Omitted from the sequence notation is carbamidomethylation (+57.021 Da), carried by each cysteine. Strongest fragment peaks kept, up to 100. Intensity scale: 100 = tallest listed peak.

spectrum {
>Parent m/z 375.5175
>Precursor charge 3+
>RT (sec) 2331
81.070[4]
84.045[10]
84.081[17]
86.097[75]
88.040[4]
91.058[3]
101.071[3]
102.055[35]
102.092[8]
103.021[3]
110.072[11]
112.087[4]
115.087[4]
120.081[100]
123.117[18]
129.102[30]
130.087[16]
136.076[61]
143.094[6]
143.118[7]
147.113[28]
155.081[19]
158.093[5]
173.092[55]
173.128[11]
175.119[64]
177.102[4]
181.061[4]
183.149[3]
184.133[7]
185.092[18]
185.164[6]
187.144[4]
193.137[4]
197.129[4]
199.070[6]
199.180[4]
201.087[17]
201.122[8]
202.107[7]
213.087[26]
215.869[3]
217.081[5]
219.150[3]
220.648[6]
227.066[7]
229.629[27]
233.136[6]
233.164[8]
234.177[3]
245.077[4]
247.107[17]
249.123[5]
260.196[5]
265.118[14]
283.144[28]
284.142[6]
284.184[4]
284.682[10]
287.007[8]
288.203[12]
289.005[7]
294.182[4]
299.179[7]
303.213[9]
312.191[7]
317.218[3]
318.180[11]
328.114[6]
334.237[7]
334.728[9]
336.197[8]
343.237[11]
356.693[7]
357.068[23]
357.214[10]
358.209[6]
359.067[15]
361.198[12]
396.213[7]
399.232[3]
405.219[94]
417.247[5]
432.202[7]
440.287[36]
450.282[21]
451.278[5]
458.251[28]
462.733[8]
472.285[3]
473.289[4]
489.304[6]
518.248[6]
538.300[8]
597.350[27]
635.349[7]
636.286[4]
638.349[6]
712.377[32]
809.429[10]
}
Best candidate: AEDPDFFKR (prob. 0.99)
Mods: none
Monoisotopic mass: 1123.5298 Da
Bond coverage: 7 of 8
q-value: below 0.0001
Species: Ectocarpus siliculosus
Precursor neutral mass: 1123.531 Da
Order taken from the database: A1-E2
Ion assignments: immonium E-H2O at 84.045; immonium K-NH3 at 84.081; immonium D at 88.040; immonium E at 102.055; immonium R-NH3 at 112.087; immonium F at 120.081; y1-NH3+ at 158.093; a2+ at 173.092; y1+ at 175.119; b2+ at 201.087; y4++ at 299.179; y2+ at 303.213; int(DPD) at 328.114; y5++ at 356.693; y6-H2O++ at 396.213; y6++ at 405.219; y3+ at 450.282; y7++ at 462.733; y8-H2O++ at 518.248; y4+ at 597.350; y5+ at 712.377; y6+ at 809.429

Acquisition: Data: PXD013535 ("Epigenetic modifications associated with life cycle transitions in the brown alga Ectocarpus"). Species of origin: Ectocarpus siliculosus. Sample conditions: strain: Ec32; material: histones from isolated nuclei; extract: acid-extracted histones, SDS-PAGE gel band, protease digest. The peptides come from proteins digested with trypsin. Fragmentation: HCD; instrument: Q Exactive HF-X.